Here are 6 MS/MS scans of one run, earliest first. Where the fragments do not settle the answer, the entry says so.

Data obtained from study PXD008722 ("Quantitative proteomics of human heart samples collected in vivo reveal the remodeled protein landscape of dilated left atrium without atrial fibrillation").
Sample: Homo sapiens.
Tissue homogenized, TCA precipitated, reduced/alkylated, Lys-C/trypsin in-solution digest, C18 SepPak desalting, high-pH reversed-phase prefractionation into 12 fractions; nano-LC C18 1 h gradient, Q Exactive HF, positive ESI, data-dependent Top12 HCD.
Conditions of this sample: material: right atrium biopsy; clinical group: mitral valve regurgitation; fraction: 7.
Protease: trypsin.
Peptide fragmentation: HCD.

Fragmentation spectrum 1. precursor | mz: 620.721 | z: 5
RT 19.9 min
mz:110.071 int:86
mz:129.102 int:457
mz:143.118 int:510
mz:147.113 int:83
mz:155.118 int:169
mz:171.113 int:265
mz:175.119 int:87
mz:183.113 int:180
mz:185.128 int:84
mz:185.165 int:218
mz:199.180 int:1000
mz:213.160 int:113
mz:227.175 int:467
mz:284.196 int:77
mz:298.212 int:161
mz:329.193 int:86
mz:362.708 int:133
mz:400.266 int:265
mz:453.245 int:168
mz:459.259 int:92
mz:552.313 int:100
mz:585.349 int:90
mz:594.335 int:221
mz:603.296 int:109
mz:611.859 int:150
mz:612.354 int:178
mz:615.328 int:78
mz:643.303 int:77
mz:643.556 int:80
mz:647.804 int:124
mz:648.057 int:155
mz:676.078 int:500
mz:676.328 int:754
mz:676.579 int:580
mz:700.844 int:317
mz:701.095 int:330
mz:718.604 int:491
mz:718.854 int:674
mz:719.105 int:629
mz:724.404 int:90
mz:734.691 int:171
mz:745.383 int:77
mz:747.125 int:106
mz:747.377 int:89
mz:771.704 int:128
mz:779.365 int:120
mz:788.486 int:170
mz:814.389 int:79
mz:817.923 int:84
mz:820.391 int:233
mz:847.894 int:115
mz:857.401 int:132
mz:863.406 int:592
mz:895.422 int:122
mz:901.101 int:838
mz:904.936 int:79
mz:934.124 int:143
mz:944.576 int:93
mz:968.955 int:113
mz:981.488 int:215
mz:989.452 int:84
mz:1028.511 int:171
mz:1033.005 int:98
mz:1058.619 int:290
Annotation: 175.119: y1 +R | 400.266: y3 +KP | 779.365: y12^2 | 847.894: y13^2 +H | 603.296: y14^3 +I | 968.955: y15^2 +E | 1033.005: y16^2 +K | 734.691: y17^3 +H | 820.391: y19^3 +EQ | 863.406: y20^3 +E | 901.101: y21^3 +I | 934.124: y22^3 +V | 227.175: b2 +LL | 298.212: b3 +A | 895.422: y14-H2O^2 | 199.180: a2 | 284.196: internal LAV | 110.071: imm H
ID: LLAVIEEQHKEIHQQRQEDEEDKPR via the M+2 peak (0.99)

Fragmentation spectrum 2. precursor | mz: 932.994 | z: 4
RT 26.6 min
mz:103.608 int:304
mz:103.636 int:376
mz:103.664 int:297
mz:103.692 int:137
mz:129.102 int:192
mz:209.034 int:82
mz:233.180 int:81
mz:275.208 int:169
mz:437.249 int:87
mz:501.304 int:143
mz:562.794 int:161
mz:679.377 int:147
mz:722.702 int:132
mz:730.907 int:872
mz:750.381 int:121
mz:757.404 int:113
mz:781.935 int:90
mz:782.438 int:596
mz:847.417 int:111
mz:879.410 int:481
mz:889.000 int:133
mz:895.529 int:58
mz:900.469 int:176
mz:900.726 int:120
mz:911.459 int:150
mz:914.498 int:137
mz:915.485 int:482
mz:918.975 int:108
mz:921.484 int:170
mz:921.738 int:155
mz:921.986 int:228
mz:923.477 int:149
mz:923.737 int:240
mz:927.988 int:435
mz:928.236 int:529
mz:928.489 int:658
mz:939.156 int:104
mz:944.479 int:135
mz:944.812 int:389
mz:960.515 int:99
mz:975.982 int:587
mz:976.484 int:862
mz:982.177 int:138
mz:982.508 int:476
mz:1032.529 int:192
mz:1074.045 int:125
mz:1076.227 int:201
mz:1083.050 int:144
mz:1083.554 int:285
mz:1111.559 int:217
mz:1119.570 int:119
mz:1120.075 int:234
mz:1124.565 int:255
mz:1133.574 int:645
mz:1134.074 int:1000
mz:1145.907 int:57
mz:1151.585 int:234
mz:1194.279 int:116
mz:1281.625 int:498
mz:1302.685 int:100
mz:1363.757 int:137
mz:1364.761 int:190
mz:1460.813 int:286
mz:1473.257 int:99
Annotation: 275.208: y2 +KK | 501.304: y4 +PE | 782.438: y7 +PPS | 895.529: y8 +L | 1363.757: y12 | 1460.813: y13 +P | 730.907: y13^2 | 911.459: b9 | 562.794: b11^2 +GR | 975.982: b20^2 | 1032.529: b21^2 +I | 1083.050: b22^2 +T | 1133.574: b23^2 +T | 944.479: b28^3 | 982.177: b29^3 +L | 129.102: y1-H2O | 1302.685: b13-H2O | 1074.045: b22-H2O^2 | 927.988: prec-NH3^4 | 437.249: internal PPNK | 679.377: internal PPNKEL | 928.236: prec-NH3^4 13C | 928.489: prec-NH3^4 13C2 | 944.812: b28^3 13C | 976.484: b20^2 13C | 982.508: b29^3 13C | 1083.554: b22^2 13C | 1134.074: b23^2 13C | 1364.761: y12 13C
ID: SAGIARPEEGRPVVSGTGNDITTPPNKELPPSPEKK via the M+3 peak (0.90)

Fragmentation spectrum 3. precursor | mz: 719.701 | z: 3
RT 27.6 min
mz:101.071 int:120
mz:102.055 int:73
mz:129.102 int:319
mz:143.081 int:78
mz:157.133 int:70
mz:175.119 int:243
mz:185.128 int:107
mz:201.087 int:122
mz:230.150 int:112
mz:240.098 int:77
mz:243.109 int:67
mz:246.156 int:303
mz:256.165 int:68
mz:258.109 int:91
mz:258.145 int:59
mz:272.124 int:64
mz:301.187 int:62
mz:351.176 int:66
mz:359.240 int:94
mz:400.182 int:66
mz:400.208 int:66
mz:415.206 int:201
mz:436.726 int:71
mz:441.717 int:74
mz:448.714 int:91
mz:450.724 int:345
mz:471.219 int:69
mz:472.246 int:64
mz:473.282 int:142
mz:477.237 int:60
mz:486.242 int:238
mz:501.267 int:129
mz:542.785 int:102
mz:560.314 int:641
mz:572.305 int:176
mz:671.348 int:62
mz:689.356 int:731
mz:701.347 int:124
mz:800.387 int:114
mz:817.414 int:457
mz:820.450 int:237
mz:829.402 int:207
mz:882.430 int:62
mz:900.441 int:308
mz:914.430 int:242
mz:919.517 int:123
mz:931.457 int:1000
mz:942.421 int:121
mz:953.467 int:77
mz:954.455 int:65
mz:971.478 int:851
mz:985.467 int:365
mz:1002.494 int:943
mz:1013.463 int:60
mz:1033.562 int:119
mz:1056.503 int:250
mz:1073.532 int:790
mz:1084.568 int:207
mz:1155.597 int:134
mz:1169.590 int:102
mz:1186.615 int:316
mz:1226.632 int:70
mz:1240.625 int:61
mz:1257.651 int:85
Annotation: 175.119: y1 +R | 246.156: y2 +A | 900.441: y7 | 450.724: y7^2 | 971.478: y8 +A | 486.242: y8^2 | 1084.568: y9 +L | 542.785: y9^2 | 1155.597: y10 +A | 415.206: y3-NH3 | 954.455: y8-NH3 | 256.165: internal ALA | 101.071: imm Q
ID: DPNGTFNPRALAQGPWWAR via the M+3 peak (0.60) or DPN[Deamidated]GTFNPRALAQGPWWAR via the M+2 peak (0.05)
A deamidated peptide is hard to tell from a heavier isotope of the unmodified one.

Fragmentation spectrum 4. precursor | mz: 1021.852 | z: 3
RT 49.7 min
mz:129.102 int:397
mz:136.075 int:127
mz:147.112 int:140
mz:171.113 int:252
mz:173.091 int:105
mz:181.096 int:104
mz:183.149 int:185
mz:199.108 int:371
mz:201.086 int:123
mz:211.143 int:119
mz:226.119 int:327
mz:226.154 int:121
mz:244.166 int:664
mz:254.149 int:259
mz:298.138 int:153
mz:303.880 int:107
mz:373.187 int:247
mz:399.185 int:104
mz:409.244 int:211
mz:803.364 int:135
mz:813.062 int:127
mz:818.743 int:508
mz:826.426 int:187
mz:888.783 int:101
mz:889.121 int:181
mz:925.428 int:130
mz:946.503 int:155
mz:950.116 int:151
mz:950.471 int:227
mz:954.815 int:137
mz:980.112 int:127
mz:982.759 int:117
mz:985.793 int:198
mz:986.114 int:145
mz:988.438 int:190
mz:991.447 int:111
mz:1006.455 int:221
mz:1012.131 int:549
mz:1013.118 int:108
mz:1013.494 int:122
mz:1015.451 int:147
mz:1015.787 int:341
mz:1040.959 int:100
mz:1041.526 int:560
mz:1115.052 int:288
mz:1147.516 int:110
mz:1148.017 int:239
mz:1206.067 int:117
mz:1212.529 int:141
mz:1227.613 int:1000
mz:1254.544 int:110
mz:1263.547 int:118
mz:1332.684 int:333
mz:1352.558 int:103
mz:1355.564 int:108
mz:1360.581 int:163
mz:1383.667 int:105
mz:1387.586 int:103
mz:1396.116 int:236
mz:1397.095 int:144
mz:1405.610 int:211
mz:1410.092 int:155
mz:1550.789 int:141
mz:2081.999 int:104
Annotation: 147.112: y1 +K | 946.503: y9 | 1550.789: y14 | 826.426: y15^2 +T | 2081.999: y19 | 1041.526: y19^2 | 1115.052: y20^2 +F | 1227.613: y22^2 +PQ | 1332.684: y24^2 +PL | 954.815: y26^3 +PT | 201.086: b2 +AE | 298.138: b3 +P | 399.185: b4 +T | 129.102: y1-H2O | 173.091: a2 | 373.187: internal PQF | 409.244: internal PTPL | 136.075: imm Y
ID: AEPTPLPQFPFADTPDTYKSEAGVEVKK via the M+1 peak (0.90)

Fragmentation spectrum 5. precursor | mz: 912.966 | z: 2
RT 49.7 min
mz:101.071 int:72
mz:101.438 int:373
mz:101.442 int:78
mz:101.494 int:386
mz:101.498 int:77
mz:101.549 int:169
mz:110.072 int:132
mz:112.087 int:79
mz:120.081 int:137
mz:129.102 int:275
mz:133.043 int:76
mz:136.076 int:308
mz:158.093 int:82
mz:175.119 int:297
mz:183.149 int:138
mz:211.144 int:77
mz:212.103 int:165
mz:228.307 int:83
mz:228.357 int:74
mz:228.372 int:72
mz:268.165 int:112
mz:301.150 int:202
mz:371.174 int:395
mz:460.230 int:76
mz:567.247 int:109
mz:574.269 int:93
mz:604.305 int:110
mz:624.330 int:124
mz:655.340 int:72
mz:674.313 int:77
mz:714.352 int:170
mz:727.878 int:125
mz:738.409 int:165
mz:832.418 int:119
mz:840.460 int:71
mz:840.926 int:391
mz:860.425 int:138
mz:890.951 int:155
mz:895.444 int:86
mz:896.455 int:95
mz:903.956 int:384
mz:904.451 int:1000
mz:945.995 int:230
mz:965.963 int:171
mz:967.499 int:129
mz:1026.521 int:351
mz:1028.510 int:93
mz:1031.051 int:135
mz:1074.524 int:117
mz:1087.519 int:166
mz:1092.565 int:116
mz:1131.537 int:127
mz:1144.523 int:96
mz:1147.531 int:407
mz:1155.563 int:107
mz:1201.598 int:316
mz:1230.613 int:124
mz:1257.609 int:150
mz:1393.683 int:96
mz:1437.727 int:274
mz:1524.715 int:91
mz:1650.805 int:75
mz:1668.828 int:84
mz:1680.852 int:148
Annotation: 175.119: y1 +R | 1201.598: y10 | 727.878: y12^2 +PR | 371.174: b3 +C[Carbamidomethyl]PL | 624.330: b5 +PR | 1650.805: b14 | 158.093: y1-NH3 | 896.455: y8-H2O | 1087.519: y9-NH3 | 1437.727: y12-NH3 | 133.043: a1 | 903.956: prec-H2O^2 | 904.451: prec-NH3^2 | 112.087: imm R-NH3 | 120.081: imm F | 136.076: imm Y
ID: C[Carbamidomethyl]PLPRPW[Trp->Kynurenin]ALTFSYGR (0.25)

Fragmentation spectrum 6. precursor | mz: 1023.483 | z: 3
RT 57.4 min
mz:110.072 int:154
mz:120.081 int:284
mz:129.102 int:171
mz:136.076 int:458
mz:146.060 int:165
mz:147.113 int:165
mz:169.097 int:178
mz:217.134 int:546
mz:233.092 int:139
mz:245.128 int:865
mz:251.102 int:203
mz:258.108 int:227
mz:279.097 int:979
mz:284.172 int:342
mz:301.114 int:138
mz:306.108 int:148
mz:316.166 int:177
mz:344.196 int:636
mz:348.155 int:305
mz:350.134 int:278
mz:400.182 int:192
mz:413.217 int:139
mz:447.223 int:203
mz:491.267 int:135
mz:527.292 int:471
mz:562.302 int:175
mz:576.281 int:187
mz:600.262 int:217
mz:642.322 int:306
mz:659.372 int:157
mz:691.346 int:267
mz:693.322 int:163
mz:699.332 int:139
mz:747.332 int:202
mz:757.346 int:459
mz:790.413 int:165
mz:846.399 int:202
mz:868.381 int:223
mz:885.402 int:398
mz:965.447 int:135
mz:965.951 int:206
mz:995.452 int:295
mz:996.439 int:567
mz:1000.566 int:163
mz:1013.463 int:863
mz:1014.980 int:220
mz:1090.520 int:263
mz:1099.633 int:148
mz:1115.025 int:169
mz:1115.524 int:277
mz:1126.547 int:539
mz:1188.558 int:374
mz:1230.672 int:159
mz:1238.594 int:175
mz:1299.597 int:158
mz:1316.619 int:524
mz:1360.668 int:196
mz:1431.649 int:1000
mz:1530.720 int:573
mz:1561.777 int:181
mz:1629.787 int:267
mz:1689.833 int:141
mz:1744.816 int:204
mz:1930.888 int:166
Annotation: 147.113: y1 +K | 284.172: y2 +H | 527.292: y5 +GSV | 642.322: y6 +D | 757.346: y7 +D | 885.402: y8 +Q | 1013.463: y9 +Q | 1126.547: y10 +I | 1316.619: y11 +W[Trp->Kynurenin] | 1431.649: y12 +D | 1530.720: y13 +V | 1629.787: y14 +V | 1744.816: y15 +D | 965.447: y17^2 +NA | 1014.980: y18^2 +V | 1115.025: y20^2 +AE | 1188.558: y21^2 +F | 279.097: b2 +YD | 350.134: b3 +A | 693.322: b6 +PFV | 129.102: y1-H2O | 868.381: y8-NH3 | 995.452: y9-H2O | 996.439: y9-NH3 | 1299.597: y11-NH3 | 251.102: a2 | 169.097: internal AP | 217.134: internal PF-CO | 245.128: internal PF | 301.114: internal NAD | 306.108: internal DW[Trp->Kynurenin] | 316.166: internal APF | 344.196: internal PFV | 348.155: internal FAE | 400.182: internal VNAD | 447.223: internal VFAE | 491.267: internal PFVF | 562.302: internal PFVFA | 691.346: internal PFVFAE | 110.072: imm H | 120.081: imm F | 136.076: imm Y | 965.951: y17^2 13C | 1115.524: y20^2 13C
ID: YDAPFVFAEVNADVVDW[Trp->Kynurenin]IQQDDGSVHK (0.90)